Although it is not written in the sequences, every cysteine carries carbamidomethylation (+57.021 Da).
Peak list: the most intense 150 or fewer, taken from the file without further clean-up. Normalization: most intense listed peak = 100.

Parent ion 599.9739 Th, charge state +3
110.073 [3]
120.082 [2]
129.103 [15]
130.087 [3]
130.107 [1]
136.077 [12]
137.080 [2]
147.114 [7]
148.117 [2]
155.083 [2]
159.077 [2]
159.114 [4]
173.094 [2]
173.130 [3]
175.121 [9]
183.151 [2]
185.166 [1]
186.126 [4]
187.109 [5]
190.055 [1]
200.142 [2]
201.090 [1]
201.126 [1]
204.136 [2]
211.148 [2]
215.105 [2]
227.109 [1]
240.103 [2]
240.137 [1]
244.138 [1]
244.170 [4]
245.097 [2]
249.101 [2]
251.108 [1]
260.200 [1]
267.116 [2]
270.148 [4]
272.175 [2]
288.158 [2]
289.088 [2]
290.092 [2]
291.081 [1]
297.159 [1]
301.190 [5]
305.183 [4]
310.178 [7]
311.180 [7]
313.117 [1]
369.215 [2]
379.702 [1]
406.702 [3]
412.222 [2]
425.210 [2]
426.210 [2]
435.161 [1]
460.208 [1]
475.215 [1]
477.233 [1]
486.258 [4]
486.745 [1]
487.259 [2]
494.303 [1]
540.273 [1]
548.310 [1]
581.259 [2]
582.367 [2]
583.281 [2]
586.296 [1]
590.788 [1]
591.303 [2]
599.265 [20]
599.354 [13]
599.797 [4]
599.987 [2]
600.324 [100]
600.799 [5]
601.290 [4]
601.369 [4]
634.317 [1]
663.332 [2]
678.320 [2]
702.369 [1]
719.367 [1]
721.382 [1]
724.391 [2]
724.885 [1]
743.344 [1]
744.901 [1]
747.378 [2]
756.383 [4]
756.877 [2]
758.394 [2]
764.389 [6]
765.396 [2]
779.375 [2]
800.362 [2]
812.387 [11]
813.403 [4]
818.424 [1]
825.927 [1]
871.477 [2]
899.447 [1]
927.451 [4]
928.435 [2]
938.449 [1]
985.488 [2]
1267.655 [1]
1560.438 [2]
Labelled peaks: 147.114 [y1], 204.136 [y2], 305.183 [y3], 548.310 [y5], 663.332 [y6], 764.389 [y7], 927.451 [y8], 1267.655 [y11], 756.383 [y13^2+], 159.077 [b2], 758.394 [b7], 379.702 [b7^2+], 871.477 [b8], 747.378 [b13^2+], 129.103 [y1-H2O], 130.087 [y1-NH3], 186.126 [y2-H2O], 187.109 [y2-NH3], 288.158 [y3-NH3], 270.148 [b3-NH3], 460.208 [int TDKD], 136.077 [imm Y], 130.107 [y1-H2O isotope], 137.080 [imm Y isotope], 148.117 [y1 isotope], 765.396 [y7 isotope]
Possible peptides:
#1 TGKPM[Oxidation]INLYTDKDTGK 0.95
#2 TGKP[Oxidation]MINLYTDKDTGK 0.05
The site of the modification is ambiguous.
PTMs: oxidation on M5; Elemental formula: C77H128N20O27S; Intensity explained: 23%; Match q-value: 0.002; From protein: TATA-binding protein-associated factor 2N (TAF15, Q92804); Taxon: Homo sapiens; Order taken from the database: T1-G2, P4-M5, I6-N7, K12-D13

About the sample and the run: The sample originates from Homo sapiens. Experimental condition: strain: LNCaP; material: cells; health: prostate cancer; genotype: overexpression of 3xFlag-VSTM2L; treatment: anti-Flag pull-down of VSTM2L; extract: anti-Flag immunoprecipitate, gel bands. The proteins underwent trypsin digestion. Mass spectrometer: Q Exactive HF. Fragmentation method: HCD.